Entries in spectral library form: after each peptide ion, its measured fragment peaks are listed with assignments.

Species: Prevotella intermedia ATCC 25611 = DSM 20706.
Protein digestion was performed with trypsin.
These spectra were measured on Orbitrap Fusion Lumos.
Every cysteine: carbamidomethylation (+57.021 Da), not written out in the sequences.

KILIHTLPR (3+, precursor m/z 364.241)
83.060 [1]
84.078 [4]
84.081 [100] [imm K-NH3]
85.065 [3]
86.097 [40] [imm L/I]
101.108 [2] [a1]
102.091 [2]
103.293 [1]
105.620 [1]
110.067 [4]
110.072 [81] [imm H]
112.087 [2] [imm R-NH3]
114.092 [2]
115.087 [2]
117.115 [2]
128.108 [5]
129.103 [22]
140.083 [2]
147.113 [2]
148.811 [1]
158.093 [3] [y1-NH3]
166.062 [4]
167.082 [2]
168.039 [2]
171.866 [1]
172.220 [1]
175.120 [16] [y1]
178.247 [3]
187.145 [5]
195.089 [1]
197.166 [20]
199.182 [37] [internal-IL-CO]
211.120 [1] [internal-HT-CO]
212.104 [2]
212.141 [2]
214.192 [3] [a2]
223.157 [2] [internal-IH-CO]
225.161 [7] [b2-NH3]
227.177 [19] [internal-IL]
230.150 [2]
239.115 [5] [internal-HT]
242.187 [2] [b2]
251.152 [8] [internal-IH]
252.136 [7]
255.147 [18] [y2-NH3]
263.803 [2]
272.174 [25] [y2]
280.700 [2]
281.203 [2]
294.698 [4] [b5-NH3 2+]
301.193 [2]
303.181 [38] [y5-H2O 2+]
308.173 [2]
312.187 [33] [y5 2+]
322.722 [2]
336.217 [1]
338.246 [11] [b3-NH3]
345.223 [3] [b6-NH3 2+]
352.199 [3] [internal-IHT]
355.273 [2] [b3]
359.724 [12] [y6-H2O 2+]
360.204 [2]
368.730 [6] [y6 2+]
385.259 [15] [y3]
416.266 [7] [y7-H2O 2+]
425.272 [4] [y7 2+]
425.773 [5] [y7 2+ isotope]
440.362 [2] [a4]
442.279 [4]
446.275 [2]
451.331 [5] [b4-NH3]
465.284 [2] [internal-LIHT]
468.296 [3] [y4-H2O]
468.354 [3] [b4]
472.808 [3] [y8-H2O 2+]
473.312 [4]
481.815 [4] [y8 2+]
486.307 [63] [y4]
496.291 [9]
517.313 [4]
574.357 [3]
599.351 [2]
605.356 [18] [y5-H2O]
614.330 [2]
623.367 [37] [y5]
631.357 [9]
657.101 [2]
718.442 [6] [y6-H2O]
736.452 [15] [y6]
849.538 [4] [y7]
894.798 [1]
983.505 [1]
ID confidence: 99%

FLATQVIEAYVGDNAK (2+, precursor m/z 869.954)
111.960 [4]
113.912 [4]
120.080 [11] [imm F]
129.102 [4] [y1-H2O]
149.425 [5]
169.097 [17]
178.247 [21]
216.191 [6]
230.114 [9]
233.165 [17] [a2]
236.106 [6]
240.134 [23]
261.159 [27] [b2]
278.099 [7]
283.176 [12]
288.203 [41]
288.497 [7]
311.171 [11]
312.718 [7]
323.171 [23]
332.195 [10] [b3]
341.181 [10]
394.207 [11]
436.255 [9]
455.223 [6]
486.708 [6]
504.241 [26] [y5]
511.250 [9]
523.621 [7]
603.310 [17] [y6]
715.411 [8]
766.373 [14] [y7]
783.582 [7]
793.107 [8]
837.412 [11] [y8]
966.450 [26] [y9]
1012.539 [100]
1079.536 [27] [y10]
1111.615 [16]
1178.607 [13] [y11]
1212.651 [47]
1326.748 [11]
1427.786 [12]
1569.855 [9]
ID confidence: 99%